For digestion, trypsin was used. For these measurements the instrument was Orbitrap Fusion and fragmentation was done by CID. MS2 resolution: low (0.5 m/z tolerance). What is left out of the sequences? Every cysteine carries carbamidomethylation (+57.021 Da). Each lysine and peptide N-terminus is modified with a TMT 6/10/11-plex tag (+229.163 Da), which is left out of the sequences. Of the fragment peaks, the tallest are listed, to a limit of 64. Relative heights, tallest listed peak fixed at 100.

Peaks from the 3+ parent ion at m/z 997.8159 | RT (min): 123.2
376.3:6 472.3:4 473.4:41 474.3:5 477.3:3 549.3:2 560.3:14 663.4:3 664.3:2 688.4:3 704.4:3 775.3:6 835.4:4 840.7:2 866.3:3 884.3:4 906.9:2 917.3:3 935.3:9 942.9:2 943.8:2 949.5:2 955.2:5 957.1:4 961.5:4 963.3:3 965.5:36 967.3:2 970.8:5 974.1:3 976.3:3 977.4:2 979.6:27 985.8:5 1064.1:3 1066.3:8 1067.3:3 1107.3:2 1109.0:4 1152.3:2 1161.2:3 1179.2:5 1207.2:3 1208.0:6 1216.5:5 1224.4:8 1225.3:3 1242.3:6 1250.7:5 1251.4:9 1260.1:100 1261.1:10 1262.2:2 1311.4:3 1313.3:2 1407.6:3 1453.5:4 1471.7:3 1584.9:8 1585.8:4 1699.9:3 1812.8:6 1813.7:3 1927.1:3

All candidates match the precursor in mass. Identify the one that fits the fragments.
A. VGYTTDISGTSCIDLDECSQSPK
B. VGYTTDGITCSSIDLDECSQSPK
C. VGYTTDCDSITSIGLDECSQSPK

Answer: A, VGYTTDISGTSCIDLDECSQSPK.

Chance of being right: 99%
Assignments:
473.4 → y2
560.3 → y3
688.4 → y4
775.3 → y5
1407.6 → y10
704.4 → y10^2
884.3 → y13^2
963.3 → y15^2
549.3 → b3
866.3 → b6
979.6 → b7
1066.3 → b8
1224.4 → b10
1311.4 → b11
1471.7 → b12
1584.9 → b13
1699.9 → b14
1812.8 → b15
906.9 → b15^2
1109.0 → b18^2
1216.5 → b20^2
1260.1 → b21^2
961.5 → b7-18
935.3 → y6 or y14^2
1251.4 → b21-18^2 or b21-17^2
474.3 → y2 iso1
1067.3 → b8 iso1
1225.3 → b10 iso1
1585.8 → b13 iso1
1813.7 → b15 iso1